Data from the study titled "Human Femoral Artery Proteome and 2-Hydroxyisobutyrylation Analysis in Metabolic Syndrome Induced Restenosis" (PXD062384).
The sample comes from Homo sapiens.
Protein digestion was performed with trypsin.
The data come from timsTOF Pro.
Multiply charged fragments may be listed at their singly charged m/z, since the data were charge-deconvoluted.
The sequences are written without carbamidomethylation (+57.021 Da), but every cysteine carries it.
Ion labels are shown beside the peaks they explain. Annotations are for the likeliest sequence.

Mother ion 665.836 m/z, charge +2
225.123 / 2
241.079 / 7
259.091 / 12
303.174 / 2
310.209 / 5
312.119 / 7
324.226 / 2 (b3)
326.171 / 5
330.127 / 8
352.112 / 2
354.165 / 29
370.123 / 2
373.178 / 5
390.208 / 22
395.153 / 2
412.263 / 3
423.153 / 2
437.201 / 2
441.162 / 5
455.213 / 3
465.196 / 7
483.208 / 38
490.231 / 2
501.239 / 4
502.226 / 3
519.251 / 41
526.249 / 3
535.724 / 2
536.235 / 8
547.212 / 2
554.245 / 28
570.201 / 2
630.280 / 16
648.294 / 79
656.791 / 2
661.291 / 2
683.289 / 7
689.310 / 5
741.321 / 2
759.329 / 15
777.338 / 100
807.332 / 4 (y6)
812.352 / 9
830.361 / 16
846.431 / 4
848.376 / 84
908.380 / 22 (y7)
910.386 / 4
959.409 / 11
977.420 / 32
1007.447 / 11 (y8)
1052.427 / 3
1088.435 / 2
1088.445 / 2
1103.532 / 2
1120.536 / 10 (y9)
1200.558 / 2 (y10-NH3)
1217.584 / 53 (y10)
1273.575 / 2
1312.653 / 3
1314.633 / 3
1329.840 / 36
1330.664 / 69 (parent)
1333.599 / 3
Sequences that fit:
  IPLVTNEECQK (90%)
Modifications: only the fixed ones
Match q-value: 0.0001
Precursor neutral mass: 1329.657 Da
Residues whose order the peaks leave open: N6-K11